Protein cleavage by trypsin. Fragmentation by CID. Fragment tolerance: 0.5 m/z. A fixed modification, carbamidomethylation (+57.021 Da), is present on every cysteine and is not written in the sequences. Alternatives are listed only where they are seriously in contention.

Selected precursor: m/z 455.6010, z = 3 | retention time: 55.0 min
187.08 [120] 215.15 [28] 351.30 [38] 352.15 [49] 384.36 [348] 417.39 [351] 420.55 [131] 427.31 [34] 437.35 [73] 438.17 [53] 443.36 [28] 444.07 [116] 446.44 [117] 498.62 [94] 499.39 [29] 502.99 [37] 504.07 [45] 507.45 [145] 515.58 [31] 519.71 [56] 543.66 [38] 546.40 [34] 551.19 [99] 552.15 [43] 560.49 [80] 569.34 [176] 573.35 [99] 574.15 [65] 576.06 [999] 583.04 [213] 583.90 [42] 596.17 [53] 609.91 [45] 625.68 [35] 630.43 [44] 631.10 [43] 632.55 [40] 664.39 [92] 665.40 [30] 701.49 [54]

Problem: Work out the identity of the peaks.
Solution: 187.08 = a2; 215.15 = b2; 351.30 = y6^2; 352.15 = b3; 384.36 = y10^3; 417.39 = y11^3; 443.36 = y8^2; 507.45 = y9^2; 551.19 = b5; 552.15 = b5 M+1; 560.49 = b10^2; 573.35 = y5; 576.06 = y10^2; 609.91 = b11^2; 664.39 = b6; 665.40 = b6 M+1; 701.49 = y6

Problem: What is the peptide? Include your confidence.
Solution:
#1 DVHQAIKDVLVK | 0.99

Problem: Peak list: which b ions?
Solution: b2, b3, b5, b6, b10 and b11.

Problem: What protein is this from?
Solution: assimilatory sulfite reductase (NADPH) (NWMN_2518, A0A0H3KFA9), residues 588 to 599.